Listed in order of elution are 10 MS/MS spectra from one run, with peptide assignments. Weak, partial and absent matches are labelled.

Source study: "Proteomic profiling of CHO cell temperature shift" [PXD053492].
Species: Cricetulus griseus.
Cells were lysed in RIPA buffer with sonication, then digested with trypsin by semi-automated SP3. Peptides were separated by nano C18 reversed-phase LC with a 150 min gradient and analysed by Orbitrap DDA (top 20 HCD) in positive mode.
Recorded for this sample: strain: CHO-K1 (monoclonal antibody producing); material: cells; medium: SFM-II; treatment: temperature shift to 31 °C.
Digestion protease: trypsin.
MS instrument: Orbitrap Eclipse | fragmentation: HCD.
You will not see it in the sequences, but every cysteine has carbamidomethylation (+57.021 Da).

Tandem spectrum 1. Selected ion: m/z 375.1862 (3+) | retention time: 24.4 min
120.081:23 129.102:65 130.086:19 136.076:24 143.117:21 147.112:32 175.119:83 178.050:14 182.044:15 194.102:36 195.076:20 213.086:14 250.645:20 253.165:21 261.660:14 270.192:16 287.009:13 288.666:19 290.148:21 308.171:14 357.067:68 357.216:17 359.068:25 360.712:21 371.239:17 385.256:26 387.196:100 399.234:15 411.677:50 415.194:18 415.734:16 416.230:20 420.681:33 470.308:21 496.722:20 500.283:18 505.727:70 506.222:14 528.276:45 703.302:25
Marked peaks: none
Matches: not identified

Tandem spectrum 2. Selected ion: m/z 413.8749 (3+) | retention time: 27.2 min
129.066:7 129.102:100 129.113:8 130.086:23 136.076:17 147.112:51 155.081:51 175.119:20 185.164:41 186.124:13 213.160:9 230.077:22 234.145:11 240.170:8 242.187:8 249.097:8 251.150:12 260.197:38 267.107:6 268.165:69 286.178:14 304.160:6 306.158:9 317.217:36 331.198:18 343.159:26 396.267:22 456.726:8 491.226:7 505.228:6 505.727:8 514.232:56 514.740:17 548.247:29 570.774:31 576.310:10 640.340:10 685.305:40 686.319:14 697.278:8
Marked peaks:
- 147.112: y1
- 234.145: y2
- 331.198: y3
- 491.226: y4
- 548.247: y5
- 685.305: y6
- 343.159: y6 2+
- 456.726: y8 2+
- 514.232: y9 2+
- 570.774: y10 2+
- 213.160: b2
- 129.102: y1-H2O
- 130.086: y1-NH3
- 505.228: y9-H2O 2+
- 505.727: y9-NH3 2+
- 185.164: a2
- 230.077: int(DN)
- 251.150: int(IH)
Matches:
1. VIDNIHGCPSK	high

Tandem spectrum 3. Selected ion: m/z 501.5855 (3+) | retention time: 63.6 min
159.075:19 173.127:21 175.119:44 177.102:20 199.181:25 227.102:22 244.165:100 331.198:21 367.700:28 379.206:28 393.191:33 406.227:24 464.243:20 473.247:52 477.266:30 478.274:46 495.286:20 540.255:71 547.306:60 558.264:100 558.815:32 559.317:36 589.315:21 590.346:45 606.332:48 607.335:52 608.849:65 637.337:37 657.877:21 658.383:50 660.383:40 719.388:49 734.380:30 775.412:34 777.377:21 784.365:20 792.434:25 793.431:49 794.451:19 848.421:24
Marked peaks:
- 406.227: y4
- 477.266: y5
- 590.346: y6
- 719.388: y7
- 848.421: y8
- 473.247: y9 2+
- 558.264: b5
- 784.365: b7
- 464.243: y9-H2O 2+
- 393.191: b4-H2O
- 540.255: b5-H2O
Matches:
1. HSVSFPEELASATK	fairly high

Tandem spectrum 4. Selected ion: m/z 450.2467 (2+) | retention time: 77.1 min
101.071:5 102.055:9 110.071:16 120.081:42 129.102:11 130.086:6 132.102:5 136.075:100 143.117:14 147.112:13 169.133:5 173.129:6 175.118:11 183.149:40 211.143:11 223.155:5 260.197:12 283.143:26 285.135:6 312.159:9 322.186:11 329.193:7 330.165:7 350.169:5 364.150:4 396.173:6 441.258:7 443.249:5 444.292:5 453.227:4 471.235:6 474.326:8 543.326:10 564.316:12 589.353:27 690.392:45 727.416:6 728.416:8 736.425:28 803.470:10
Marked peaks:
- 147.112: y1
- 260.197: y2
- 474.326: y4
- 589.353: y5
- 736.425: y6
- 129.102: y1-H2O
- 130.086: y1-NH3
- 283.143: a2
- 330.165: int(DTL)
- 364.150: int(FDT)
- 443.249: int(DTLL)
- 120.081: imm F
- 136.075: imm Y
Matches:
1. YFDTLLK	fairly high

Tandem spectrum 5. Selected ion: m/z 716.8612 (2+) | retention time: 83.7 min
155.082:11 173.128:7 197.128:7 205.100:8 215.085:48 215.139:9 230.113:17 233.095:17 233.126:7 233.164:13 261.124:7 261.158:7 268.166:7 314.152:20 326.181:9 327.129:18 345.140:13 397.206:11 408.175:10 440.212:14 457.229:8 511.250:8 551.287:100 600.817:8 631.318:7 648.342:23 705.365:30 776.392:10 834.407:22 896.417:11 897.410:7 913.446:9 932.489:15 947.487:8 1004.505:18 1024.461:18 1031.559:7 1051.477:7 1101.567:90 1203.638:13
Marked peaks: none
Matches: no peptide assigned

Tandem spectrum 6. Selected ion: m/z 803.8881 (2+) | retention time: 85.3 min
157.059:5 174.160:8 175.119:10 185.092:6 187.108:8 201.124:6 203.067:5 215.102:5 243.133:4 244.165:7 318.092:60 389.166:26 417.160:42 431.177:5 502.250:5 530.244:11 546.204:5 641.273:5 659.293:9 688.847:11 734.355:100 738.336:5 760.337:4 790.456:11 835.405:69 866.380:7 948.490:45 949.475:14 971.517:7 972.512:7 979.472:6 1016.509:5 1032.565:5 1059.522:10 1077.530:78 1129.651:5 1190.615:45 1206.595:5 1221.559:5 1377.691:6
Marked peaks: none
Matches: unidentified

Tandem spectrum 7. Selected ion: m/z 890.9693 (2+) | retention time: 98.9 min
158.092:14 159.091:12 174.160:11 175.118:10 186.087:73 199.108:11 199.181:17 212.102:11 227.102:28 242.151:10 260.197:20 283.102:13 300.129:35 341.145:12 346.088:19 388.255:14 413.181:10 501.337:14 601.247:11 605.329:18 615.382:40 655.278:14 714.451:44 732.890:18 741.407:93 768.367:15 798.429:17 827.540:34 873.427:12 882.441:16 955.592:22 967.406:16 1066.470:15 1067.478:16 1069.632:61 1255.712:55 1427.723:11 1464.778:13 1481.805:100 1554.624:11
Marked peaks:
- 260.197: y2
- 388.255: y3
- 501.337: y4
- 615.382: y5
- 714.451: y6
- 827.540: y7
- 955.592: y8
- 1069.632: y9
- 1255.712: y10
- 1481.805: y12
- 741.407: y12 2+
- 798.429: y13 2+
- 186.087: b2
- 300.129: b3
- 1067.478: b9
- 1464.778: y12-NH3
- 732.890: y12-NH3 2+
- 283.102: b3-NH3
- 158.092: a2
- 199.108: int(PE-CO)
- 212.102: int(NP)
- 227.102: int(PE)
- 242.151: int(QI)
- 341.145: int(NPE)
- 413.181: int(PEW)
- 655.278: int(PEWNQ)
- 768.367: int(PEWNQI)
- 159.091: imm W
Matches:
1. NANPEWNQIVNLQIK	high

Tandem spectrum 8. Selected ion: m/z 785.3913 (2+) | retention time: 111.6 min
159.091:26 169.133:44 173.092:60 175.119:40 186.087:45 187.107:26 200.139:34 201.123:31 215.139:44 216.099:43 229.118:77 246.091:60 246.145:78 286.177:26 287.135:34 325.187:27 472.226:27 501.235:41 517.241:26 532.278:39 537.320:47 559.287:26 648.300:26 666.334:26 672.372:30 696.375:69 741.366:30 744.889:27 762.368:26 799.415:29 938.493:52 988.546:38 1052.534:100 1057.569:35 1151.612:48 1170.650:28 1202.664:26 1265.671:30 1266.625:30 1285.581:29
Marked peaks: none
Matches: unassigned

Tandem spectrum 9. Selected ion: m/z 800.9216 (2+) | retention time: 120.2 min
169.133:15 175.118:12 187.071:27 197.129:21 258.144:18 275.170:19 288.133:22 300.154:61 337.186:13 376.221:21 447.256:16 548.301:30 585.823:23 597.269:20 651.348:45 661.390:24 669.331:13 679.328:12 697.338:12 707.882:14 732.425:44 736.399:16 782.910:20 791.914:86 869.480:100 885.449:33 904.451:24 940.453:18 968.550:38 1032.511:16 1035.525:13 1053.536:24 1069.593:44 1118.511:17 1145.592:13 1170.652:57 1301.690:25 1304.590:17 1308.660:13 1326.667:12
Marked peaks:
- 175.118: y1
- 791.914: p-H2O 2+
Matches:
1. AWTRGTRGAANAVGGR	very low
2. LQNQAKDLQWTQK	very low
More than one peptide fits the precursor and some of the fragments.

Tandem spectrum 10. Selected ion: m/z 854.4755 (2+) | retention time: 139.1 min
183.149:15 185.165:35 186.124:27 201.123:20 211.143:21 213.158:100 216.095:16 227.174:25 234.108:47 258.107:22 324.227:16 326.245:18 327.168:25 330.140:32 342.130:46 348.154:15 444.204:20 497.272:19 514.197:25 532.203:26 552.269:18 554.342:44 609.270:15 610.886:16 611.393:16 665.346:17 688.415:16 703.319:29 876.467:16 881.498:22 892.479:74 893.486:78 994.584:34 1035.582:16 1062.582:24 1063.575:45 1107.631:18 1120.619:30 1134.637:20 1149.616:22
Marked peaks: none
Matches: no confident match